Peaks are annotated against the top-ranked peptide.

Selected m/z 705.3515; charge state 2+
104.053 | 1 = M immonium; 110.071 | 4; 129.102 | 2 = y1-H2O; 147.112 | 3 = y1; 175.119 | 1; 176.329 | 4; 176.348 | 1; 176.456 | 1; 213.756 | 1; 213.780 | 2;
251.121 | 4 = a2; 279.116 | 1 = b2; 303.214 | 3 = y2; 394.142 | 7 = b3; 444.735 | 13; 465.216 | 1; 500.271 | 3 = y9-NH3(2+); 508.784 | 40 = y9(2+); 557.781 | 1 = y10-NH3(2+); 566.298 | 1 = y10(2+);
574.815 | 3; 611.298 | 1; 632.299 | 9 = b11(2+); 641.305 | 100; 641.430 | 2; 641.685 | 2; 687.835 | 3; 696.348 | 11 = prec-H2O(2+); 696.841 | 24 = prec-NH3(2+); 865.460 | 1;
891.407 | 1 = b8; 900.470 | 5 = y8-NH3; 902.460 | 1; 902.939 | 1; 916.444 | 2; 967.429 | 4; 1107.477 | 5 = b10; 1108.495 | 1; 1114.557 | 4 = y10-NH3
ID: MFDVGGQRSERK - fairly high, 90%
Modifications: none | Formula: C58H96N20O19S | Precursor error: +0.2 ppm | Explained intensity: 45% | Bonds covered: 5 of 11 | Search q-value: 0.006

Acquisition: In terms of species, the sample is from Mus musculus. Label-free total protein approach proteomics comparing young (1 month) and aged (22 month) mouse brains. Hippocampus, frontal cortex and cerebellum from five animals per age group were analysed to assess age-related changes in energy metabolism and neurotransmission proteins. Experimental condition: strain: C57BL/10J; extract: SDS lysate, MED FASP LysC and trypsin digest. Protein digestion was performed with trypsin. The spectra come from Q Exactive HF, and fragmentation was by HCD.